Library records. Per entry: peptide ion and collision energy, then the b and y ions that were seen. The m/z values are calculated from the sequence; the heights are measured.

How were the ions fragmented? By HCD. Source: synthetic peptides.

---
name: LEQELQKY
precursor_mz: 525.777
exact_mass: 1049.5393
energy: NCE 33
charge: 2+
ions:
  - [937.463, 53.0, "y7"]
  - [808.420, 64.0, "y6"]
  - [741.378, 4.0, "b6"]
  - [680.361, 38.0, "y5"]
  - [613.319, 12.0, "b5"]
  - [551.319, 33.0, "y4"]
  - [500.235, 30.0, "b4"]
  - [438.235, 28.0, "y3"]
  - [404.714, 5.0, "y6^2"]
  - [371.193, 59.0, "b3"]
  - [310.176, 100.0, "y2"]
  - [276.163, 3.0, "y4^2"]
  - [243.134, 77.0, "b2"]
  - [182.081, 46.0, "y1"]

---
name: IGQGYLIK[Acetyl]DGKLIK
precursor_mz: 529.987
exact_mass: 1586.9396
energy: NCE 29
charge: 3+
ions:
  - [1328.757, 2.0, "b12"]
  - [1289.783, 5.0, "y11"]
  - [1215.673, 1.0, "b11"]
  - [1069.698, 11.0, "y9"]
  - [956.614, 15.0, "y8"]
  - [843.530, 25.0, "y7"]
  - [745.424, 1.0, "b7"]
  - [737.935, 100.0, "y13^2"]
  - [709.424, 17.0, "y12^2"]
  - [673.424, 13.0, "y6"]
  - [645.395, 38.0, "y11^2"]
  - [632.340, 3.0, "b6"]
  - [616.884, 8.0, "y10^2"]
  - [608.340, 2.0, "b11^2"]
  - [558.397, 6.0, "y5"]
  - [535.353, 12.0, "y9^2"]
  - [519.256, 5.0, "b5"]
  - [478.811, 9.0, "y8^2"]
  - [422.269, 8.0, "y7^2"]
  - [373.281, 4.0, "y3"]
  - [337.216, 1.0, "y6^2"]
  - [299.171, 5.0, "b3"]
  - [260.197, 5.0, "y2"]
  - [171.113, 13.0, "b2"]
  - [147.113, 11.0, "y1"]

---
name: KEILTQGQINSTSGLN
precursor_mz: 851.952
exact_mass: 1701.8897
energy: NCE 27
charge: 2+
ions:
  - [1457.759, 21.0, "b14"]
  - [1400.738, 26.0, "b13"]
  - [1313.706, 31.0, "b12"]
  - [1212.658, 30.0, "b11"]
  - [1125.626, 59.0, "b10"]
  - [1118.544, 15.0, "y11"]
  - [1011.583, 100.0, "b9"]
  - [990.485, 16.0, "y10"]
  - [898.499, 66.0, "b8"]
  - [805.405, 18.0, "y8"]
  - [785.925, 29.0, "b15^2"]
  - [770.441, 9.0, "b7"]
  - [729.383, 51.0, "b14^2"]
  - [713.419, 58.0, "b6"]
  - [692.321, 43.0, "y7"]
  - [657.357, 11.0, "b12^2"]
  - [606.833, 28.0, "b11^2"]
  - [585.361, 59.0, "b5"]
  - [578.278, 30.0, "y6"]
  - [563.317, 12.0, "b10^2"]
  - [491.246, 24.0, "y5"]
  - [484.313, 85.0, "b4"]
  - [390.198, 56.0, "y4"]
  - [371.229, 74.0, "b3"]
  - [303.166, 24.0, "y3"]
  - [258.145, 53.0, "b2"]
  - [246.145, 52.0, "y2"]
  - [133.061, 93.0, "y1"]